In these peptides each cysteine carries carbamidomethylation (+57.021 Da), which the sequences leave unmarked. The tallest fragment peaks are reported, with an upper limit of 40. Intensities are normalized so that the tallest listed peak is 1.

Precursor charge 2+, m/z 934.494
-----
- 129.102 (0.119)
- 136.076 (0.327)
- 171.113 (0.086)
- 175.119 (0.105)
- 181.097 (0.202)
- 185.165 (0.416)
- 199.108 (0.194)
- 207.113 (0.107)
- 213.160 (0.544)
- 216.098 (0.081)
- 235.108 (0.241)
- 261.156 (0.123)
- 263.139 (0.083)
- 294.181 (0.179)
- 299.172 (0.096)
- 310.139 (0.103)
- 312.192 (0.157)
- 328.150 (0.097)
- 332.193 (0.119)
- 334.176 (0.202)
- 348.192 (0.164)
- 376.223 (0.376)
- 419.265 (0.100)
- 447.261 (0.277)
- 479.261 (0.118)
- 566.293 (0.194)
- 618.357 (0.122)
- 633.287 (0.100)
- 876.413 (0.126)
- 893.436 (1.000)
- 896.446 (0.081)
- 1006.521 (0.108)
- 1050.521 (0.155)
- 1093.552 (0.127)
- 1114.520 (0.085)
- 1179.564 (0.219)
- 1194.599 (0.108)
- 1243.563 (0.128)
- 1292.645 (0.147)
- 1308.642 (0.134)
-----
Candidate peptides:
  IVYALNTSIPTESFANK | firm, 99%
Mods: none
Share of listed intensity explained: 86%
Bonds covered: 12 of 16
Taxon: Spodoptera frugiperda
Order taken from the database: I1-V2, P10-E12, N16-K17
Peak labels:
- 261.156: y(2)
- 332.193: y(3)
- 479.261: y(4)
- 566.293: y(5)
- 893.436: y(8)
- 1006.521: y(9)
- 1093.552: y(10)
- 1194.599: y(11)
- 1308.642: y(12)
- 213.160: b(2)
- 376.223: b(3)
- 447.261: b(4)
- 129.102: y(1)-18
- 876.413: y(8)-17
- 185.165: a(2)
- 419.265: a(4)
- 171.113: internal PT-28
- 181.097: internal PT-18
- 199.108: internal PT
- 207.113: internal YA-28
- 216.098: internal NT
- 235.108: internal YA
- 263.139: internal VY
- 294.181: internal IPT-18
- 299.172: internal ALN
- 310.139: internal PTE-18
- 312.192: internal IPT
- 328.150: internal PTE
- 334.176: internal VYA
- 348.192: internal YAL
- 633.287: internal PTESFA
- 136.076: imm Y

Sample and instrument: Species listed for the study: Spodoptera frugiperda and Trichoplusia ni. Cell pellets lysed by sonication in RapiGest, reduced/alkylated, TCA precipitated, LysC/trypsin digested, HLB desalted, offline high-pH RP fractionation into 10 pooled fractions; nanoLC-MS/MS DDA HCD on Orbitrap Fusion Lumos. Conditions of this sample: strain: Sf21; material: cells; extract: tryptic peptides, high pH reversed-phase prefractionated; method: MaxQuant Andromeda peak list, HCD FTMS. The proteins underwent trypsin digestion. Fragment m/z values are singly charged equivalents where a charge could be assigned, and as recorded otherwise.